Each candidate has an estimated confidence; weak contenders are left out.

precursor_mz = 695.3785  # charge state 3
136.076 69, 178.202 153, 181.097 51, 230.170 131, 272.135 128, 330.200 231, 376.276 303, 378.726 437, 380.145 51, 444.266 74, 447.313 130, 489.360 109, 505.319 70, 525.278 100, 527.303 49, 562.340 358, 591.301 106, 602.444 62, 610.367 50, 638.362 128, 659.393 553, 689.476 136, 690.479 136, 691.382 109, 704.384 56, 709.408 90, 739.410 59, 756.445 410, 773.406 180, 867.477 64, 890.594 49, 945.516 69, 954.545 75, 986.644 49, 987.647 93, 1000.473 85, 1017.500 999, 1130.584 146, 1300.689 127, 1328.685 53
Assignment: RDPGVITYDLPTPPGEK(tmt) - confident, 99%
PTMs: a TMT 6/10/11-plex tag on K17; Elemental formula: C91[13C]4H151N22[15N]O29; Theoretical neutral mass: 2083.1153 Da; Mass error: -0.8 ppm; Bond coverage: 11 of 16; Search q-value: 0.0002; Source protein: Valine--tRNA ligase (Vars1, Q9Z1Q9); Species: Mus musculus; Precursor neutral mass: 2083.114 Da
Peak identities: y1+ at 376.276, y2+ at 505.319, y3+ at 562.340, y4+ at 659.393, y4++ at 330.200, y5+ at 756.445, y5++ at 378.726, y7+ at 954.545, b2+ at 272.135, b5+ at 525.278, b6+ at 638.362, b7+ at 739.410, b9+ at 1017.500, b10+ at 1130.584, b12+ at 1328.685, b9-NH3+ at 1000.473, a6+ at 610.367, a12+ at 1300.689, internal TYD at 380.145, Y immonium at 136.076, intact tag at 230.170

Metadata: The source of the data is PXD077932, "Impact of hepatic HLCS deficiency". Taxonomy: Mus musculus. The sample: run type: fraction series; material: liver; genotype: Hlcs floxed; time: 24 h fasted; tmt mix: eGFP-injected control and iCre-injected Hlcs liver knockout; fraction: 18. Digestion of the proteins employed trypsin. Recorded with HCD fragmentation (instrument: Orbitrap Fusion Lumos).